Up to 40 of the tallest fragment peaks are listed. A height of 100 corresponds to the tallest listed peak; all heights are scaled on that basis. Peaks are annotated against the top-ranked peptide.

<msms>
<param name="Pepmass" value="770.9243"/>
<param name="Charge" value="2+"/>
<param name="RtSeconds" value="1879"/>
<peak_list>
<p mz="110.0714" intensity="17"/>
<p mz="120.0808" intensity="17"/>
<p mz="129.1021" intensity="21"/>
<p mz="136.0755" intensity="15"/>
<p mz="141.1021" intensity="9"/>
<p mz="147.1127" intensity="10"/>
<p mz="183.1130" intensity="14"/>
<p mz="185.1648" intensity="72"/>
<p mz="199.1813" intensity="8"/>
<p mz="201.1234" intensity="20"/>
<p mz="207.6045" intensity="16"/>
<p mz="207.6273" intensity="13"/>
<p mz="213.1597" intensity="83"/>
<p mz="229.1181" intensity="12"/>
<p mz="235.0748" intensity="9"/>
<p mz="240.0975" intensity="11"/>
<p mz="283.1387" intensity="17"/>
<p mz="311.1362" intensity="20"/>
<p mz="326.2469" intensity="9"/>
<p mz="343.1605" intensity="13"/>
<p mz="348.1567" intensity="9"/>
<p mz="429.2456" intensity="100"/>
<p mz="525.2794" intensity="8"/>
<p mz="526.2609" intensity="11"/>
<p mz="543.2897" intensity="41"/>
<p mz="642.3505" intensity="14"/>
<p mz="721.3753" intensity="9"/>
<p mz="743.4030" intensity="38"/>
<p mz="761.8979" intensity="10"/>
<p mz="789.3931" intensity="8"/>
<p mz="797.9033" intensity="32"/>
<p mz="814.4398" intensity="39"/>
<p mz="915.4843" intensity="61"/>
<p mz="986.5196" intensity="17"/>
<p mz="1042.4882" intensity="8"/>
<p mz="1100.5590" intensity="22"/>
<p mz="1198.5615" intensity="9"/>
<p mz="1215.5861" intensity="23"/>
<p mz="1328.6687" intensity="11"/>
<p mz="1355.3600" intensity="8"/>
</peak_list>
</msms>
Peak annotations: 147.11 [y1 +K], 429.25 [y4 +PGQ], 543.29 [y5 +N], 642.35 [y6 +V], 743.40 [y7 +T], 814.44 [y8 +A], 915.48 [y9 +T], 986.52 [y10 +A], 1100.56 [y11 +N], 1215.59 [y12 +D], 1328.67 [y13 +L], 721.38 [y14(2+) +L], 213.16 [b2 +VL], 326.25 [b3 +L], 129.10 [y1-18], 526.26 [y5-17], 1198.56 [y12-17], 185.16 [a2], 183.11 [internal TV-18], 201.12 [internal TV], 229.12 [internal LD], 283.14 [internal PGQ], 343.16 [internal LDN]
Potential peptides:
1. VLLDNATATVNPGQK (confidence 99%)
Mods: none
Precursor mass error: +5.4 ppm
Intensity explained: 75%
Bonds covered: 12 of 14
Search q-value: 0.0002
Order taken from the database: P12-Q14

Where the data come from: For digestion, trypsin was used. Data were collected with HCD fragmentation on Q Exactive.